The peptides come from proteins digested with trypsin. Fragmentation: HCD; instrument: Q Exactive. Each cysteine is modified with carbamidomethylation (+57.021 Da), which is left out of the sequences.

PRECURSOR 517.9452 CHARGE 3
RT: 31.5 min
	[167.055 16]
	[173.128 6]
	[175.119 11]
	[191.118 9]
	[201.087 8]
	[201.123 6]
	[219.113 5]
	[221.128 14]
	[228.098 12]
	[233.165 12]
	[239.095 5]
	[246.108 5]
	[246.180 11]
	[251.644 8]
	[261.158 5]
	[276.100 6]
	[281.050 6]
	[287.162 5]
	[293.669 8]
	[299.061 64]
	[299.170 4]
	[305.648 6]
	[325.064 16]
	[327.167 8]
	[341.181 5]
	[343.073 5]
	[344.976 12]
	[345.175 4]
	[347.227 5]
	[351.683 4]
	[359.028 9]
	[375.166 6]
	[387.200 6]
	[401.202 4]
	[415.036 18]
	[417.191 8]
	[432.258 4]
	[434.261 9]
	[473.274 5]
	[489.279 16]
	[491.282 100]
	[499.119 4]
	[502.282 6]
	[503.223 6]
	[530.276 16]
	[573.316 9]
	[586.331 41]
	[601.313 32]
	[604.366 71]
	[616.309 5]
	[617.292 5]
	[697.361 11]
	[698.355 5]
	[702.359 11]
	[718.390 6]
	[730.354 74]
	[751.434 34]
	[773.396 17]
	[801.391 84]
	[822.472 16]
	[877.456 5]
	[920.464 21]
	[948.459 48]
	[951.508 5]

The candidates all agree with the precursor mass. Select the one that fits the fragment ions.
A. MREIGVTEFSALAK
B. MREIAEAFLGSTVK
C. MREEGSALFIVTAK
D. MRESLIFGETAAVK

Best fit: B

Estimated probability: 0.99
Fragment assignments:
int. TV-28: 173.128
int. AF-28: 191.118
int. AE: 201.087
int. TV: 201.123
int. AF: 219.113
int. GST-18: 228.098
int. FL-28: 233.165
int. GST: 246.108
y2: 246.180
int. FL: 261.158
int. GSTV: 345.175
y3: 347.227
b7(2+): 401.202
b3: 417.191
y4: 434.261
y5-18: 473.274
y5: 491.282
a4: 502.282
b4: 530.276
a5: 573.316
b5: 601.313
y6: 604.366
a6: 702.359
b6: 730.354
y7: 751.434
a7: 773.396
b7: 801.391
y8: 822.472
a8: 920.464
b8: 948.459
y9: 951.508